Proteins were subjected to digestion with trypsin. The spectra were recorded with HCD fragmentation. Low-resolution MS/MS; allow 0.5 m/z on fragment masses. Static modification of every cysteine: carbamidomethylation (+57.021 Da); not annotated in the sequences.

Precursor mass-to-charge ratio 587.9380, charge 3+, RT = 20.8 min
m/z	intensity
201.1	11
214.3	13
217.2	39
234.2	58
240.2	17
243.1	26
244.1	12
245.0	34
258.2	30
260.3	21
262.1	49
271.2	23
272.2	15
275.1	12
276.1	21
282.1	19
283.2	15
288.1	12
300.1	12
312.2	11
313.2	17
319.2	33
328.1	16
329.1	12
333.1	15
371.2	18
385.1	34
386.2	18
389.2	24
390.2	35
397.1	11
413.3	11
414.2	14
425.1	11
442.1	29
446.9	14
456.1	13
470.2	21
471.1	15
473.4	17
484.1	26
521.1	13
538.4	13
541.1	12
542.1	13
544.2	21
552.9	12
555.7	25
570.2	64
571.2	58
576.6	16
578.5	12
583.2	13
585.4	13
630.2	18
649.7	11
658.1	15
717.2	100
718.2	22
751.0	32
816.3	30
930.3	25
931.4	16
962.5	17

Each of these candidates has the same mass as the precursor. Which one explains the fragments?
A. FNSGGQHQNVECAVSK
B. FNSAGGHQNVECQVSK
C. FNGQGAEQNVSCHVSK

C

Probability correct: 99%
Interpreted peaks: y6 at 717.2; y2 or a2 at 234.2; b2 at 262.1; b2-NH3 at 245.0; b3 at 319.2; y14 2+ at 751.0; y7 at 816.3; y8 at 930.3; y6 iso1 at 718.2; y4 at 470.2; y5 or y11 2+ at 630.2; y8 iso1 at 931.4; y3 at 333.1; y12 2+ at 658.1